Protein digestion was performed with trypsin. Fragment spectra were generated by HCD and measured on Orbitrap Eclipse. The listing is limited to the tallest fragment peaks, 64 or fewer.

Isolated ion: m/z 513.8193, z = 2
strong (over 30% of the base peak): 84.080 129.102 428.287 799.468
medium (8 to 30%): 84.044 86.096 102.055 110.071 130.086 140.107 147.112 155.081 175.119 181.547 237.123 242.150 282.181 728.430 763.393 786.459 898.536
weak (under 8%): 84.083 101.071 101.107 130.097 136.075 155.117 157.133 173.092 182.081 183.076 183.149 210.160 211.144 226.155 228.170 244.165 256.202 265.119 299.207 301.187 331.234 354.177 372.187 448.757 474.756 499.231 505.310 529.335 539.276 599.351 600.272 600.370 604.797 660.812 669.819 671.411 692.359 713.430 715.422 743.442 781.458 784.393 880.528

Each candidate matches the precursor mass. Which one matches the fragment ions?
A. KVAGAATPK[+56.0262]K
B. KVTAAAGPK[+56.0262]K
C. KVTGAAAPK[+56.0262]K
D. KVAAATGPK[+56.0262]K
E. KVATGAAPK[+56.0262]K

Candidate A, KVAGAATPK[+56.0262]K. The matched b and y ions number 13 for A, 8 for B, 8 for C, 10 for D and 10 for E.

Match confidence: highly likely, 90%
Labelled peaks: 84.080 imm. K-NH3; 101.107 a_1; 129.102 y_1-H2O; 130.086 y_1-NH3; 147.112 y_1; 210.160 b_2-H2O; 211.144 b_2-NH3; 228.170 b_2; 282.181 b_3-NH3; 299.207 b_3; 331.234 y_2; 428.287 y_3; 505.310 prec-NH3²⁺; 529.335 y_4; 599.351 b_7; 600.370 y_5; 671.411 y_6; 728.430 y_7; 781.458 y_8-H2O; 799.468 y_8; 880.528 b_9; 898.536 y_9